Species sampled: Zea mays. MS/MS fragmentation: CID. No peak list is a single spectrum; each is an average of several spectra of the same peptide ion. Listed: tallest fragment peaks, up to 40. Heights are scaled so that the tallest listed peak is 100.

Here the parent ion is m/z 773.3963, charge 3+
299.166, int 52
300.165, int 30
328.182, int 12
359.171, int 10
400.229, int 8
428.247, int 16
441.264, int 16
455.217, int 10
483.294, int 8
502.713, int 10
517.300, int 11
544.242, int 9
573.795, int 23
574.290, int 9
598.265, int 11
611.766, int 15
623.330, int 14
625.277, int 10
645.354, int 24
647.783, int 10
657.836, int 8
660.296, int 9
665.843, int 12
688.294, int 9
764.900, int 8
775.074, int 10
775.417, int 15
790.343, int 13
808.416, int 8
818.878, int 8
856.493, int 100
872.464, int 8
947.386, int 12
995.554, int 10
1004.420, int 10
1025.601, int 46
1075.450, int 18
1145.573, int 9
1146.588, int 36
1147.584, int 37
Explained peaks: y5 517.300; y6 645.354; y8(2+) 428.247; y10 1025.601; b3 359.171; b5 544.242; b9 947.386; b10 1004.420; b11 1075.450
ID: VC[Carbamidomethyl]VQGSMGQGAFAGIPLQLAGTR
Probability: 0.90
Chemical formula: C99H164N30O30S2
Calculated mass: 2317.1671 Da
Explained intensity: 22%